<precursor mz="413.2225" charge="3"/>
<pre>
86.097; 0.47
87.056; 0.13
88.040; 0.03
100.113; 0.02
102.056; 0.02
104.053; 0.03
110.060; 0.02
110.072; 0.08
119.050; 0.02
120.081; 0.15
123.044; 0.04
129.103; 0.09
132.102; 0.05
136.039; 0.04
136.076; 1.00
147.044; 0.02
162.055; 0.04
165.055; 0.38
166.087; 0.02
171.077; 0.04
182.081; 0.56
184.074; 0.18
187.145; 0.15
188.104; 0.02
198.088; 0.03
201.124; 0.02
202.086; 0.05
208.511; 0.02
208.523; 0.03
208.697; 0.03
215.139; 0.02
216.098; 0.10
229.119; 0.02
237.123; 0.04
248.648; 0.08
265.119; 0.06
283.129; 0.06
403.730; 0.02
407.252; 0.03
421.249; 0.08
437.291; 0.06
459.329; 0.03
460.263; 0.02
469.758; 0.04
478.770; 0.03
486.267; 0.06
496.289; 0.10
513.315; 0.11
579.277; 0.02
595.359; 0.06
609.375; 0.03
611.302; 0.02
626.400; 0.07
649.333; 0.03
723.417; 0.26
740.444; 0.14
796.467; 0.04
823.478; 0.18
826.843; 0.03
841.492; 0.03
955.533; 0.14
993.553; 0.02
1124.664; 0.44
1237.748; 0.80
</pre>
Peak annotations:
182.081: y1 +Y
283.129: y2 +T
513.315: b4
626.400: b5 +I
740.444: b6 +N
841.492: b7 +T
421.249: b7 2+
955.533: b8 +N
265.119: y2-H2O
496.289: b4-NH3
248.648: b4-NH3 2+
609.375: b5-NH3
723.417: b6-NH3
823.478: b7-H2O
469.758: b8-NH3 2+
188.104: int NT-CO
198.088: int NT-H2O
201.124: int LD-CO
216.098: int NT
229.119: int LD
86.097: Imm-L/I
87.056: Imm-N
88.040: Imm-D
136.076: Imm-Y
Call: KRLDINTNTY (confident)
Share of listed intensity explained: 53% | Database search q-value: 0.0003 | Source protein: Nucleotide exchange factor SIL1 (SIL1, Q9H173)

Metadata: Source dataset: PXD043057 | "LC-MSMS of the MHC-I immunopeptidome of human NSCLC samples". Sample organism: Homo sapiens. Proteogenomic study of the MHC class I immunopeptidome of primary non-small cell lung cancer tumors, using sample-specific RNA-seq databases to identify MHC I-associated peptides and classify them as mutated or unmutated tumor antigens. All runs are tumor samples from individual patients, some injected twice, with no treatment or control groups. The spectra come from peptides that were not subjected to protease digestion. Instrument: orbitrap.